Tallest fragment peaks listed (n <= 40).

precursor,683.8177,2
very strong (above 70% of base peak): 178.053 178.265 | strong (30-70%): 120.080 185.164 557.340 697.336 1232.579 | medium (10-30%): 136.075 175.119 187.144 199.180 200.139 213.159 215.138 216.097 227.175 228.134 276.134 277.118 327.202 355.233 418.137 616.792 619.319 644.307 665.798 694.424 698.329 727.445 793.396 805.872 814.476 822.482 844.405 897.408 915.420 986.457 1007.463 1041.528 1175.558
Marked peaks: 120.080 = F immonium, 199.180 = a2, 227.175 = b2, 276.134 = y2-18, 277.118 = y2-17, 355.233 = b3, 644.307 = b5, 897.408 = b8-18, 915.420 = b8, 986.457 = b9
First choice: LLQC[Propionamide]DPSSASQF
Probability correct: 40%
Neutral mass: 1365.621 Da

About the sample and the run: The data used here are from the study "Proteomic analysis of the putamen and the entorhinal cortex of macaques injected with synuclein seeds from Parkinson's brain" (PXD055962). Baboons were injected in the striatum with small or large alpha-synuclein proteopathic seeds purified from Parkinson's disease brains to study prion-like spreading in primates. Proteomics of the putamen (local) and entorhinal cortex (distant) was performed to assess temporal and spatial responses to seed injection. Experimental condition: organism: Papio (baboon). The proteins underwent trypsin digestion. Mass spectrometer Orbitrap Fusion Lumos, fragmentation HCD.